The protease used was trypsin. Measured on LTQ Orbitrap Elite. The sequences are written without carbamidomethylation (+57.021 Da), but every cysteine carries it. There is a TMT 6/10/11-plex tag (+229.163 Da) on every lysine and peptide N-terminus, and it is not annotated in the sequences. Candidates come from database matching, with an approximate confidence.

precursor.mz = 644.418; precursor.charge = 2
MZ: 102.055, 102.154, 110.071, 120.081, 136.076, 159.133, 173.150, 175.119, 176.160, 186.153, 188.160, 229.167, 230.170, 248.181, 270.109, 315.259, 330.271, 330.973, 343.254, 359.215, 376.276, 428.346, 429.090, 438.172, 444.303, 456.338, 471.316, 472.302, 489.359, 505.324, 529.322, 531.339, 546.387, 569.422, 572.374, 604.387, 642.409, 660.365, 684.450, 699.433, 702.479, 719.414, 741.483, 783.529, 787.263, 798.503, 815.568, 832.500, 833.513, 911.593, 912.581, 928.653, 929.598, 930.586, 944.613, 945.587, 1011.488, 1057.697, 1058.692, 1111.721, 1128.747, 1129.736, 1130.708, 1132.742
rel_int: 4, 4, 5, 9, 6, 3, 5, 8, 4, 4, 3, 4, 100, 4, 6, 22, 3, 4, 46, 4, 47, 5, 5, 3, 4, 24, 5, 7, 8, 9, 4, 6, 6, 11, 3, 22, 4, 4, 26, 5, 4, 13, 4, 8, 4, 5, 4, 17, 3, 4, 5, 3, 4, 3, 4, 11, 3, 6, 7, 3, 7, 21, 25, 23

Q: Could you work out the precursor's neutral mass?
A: Applying (m/z − 1.00728) × 2 yields 1286.821 Da.

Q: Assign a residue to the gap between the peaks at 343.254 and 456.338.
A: The separation is 113.084, consistent with leucine or isoleucine (L/I) at residue mass 113.084.

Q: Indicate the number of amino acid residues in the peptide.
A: 7 amino acid residues.

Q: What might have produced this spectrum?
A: LILDVEK - 99%

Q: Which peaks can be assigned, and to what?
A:
m/z 376.276: y1
m/z 505.324: y2
m/z 604.387: y3
m/z 719.414: y4
m/z 832.500: y5
m/z 945.587: y6
m/z 343.254: b1
m/z 456.338: b2
m/z 569.422: b3
m/z 684.450: b4
m/z 315.259: a1
m/z 428.346: a2
m/z 102.055: immonium E
m/z 230.170: intact tag

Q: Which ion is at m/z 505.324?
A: Peak m/z 505.324 -> y2: the last 2 residues (EK), charge 1+.

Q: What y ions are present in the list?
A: y1, y2, y3, y4, y5 and y6.

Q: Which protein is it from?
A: Vesicle amine transport 1-like (Vat1l, M0R3N4), residues 374 to 380.